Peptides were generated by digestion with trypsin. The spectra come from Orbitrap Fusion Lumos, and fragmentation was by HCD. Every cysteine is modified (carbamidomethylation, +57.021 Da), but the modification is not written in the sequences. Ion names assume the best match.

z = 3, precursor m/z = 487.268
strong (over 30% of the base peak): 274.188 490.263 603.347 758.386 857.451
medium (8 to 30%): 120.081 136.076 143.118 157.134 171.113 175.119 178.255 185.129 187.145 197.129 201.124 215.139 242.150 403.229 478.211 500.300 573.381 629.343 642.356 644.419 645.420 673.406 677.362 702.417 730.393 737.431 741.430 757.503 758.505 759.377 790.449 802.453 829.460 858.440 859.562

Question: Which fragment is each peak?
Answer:
* 175.12 = y1 +R
* 274.19 = y2 +V
* 403.23 = y3 +E
* 490.26 = y4 +S
* 603.35 = y5 +I
* 702.42 = y6 +V
* 500.30 = b4
* 629.34 = b5 +E
* 758.39 = b6 +E
* 857.45 = b7 +V
* 730.39 = a6
* 829.46 = a7
* 197.13 = int. PV
* 201.12 = int. IS
* 120.08 = Imm-F

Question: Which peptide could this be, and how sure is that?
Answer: FRPVEEVISEVR
Probability: 0.99
Other candidates: none

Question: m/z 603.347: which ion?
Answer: m/z 603.347 is y5: the last 5 residues (ISEVR), charge 1+.

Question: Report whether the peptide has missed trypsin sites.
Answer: It has none.

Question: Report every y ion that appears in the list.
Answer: y1, y2, y3, y4, y5 and y6.

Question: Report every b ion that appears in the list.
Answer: b4, b5, b6 and b7.